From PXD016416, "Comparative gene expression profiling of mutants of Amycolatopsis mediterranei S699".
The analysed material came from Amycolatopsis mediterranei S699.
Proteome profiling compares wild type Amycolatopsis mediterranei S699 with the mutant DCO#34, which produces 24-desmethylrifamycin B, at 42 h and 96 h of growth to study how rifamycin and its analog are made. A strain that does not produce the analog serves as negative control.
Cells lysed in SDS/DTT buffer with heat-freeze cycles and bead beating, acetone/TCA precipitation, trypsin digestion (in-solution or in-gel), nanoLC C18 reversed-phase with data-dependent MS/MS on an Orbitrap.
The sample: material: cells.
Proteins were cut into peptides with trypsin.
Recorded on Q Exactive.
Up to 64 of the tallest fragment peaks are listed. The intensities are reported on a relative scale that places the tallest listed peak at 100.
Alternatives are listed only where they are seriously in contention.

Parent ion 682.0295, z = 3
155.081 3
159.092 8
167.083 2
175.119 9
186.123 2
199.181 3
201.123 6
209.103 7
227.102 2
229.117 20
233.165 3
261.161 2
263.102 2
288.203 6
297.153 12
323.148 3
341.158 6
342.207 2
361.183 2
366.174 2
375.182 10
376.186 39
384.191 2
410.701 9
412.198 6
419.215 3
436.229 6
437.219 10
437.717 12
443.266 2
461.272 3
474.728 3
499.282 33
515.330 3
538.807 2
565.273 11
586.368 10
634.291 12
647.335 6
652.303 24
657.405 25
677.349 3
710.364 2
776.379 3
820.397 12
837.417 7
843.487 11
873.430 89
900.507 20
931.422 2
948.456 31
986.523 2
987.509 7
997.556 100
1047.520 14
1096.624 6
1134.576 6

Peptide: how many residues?
19 amino acid residues.

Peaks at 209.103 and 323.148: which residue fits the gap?
The gap equals 114.045 and corresponds to asparagine (N), which has a residue mass of 114.043.

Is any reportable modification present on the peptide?
No.

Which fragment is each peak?
ion	m/z
y1	175.119
y2	288.203
y4	515.330
y5	586.368
y6	657.405
y7	843.487
y8	900.507
y9	997.556
y9 2+	499.282
y10	1096.624
b2	209.103
b3	323.148
b4	436.229
b5	565.273
b6	652.303
b7 2+	375.182
b8	820.397
b8 2+	410.701
b9	948.456
b9 2+	474.728
b10	1047.520
b6-H2O	634.291
b7-H2O 2+	366.174
b9-NH3	931.422
int PG	155.081
int PGW	341.158
int PGWA	412.198
immonium W	159.092

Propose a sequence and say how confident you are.
1. AHNLESPAQVPGWAAQVLR - 99%
Probable second peptide in the scan: LDFLPETEEIR, 2+, precursor 681.35. Ions: b2 229.117, b3 376.186, y5 647.335, y6 776.379, y7 873.430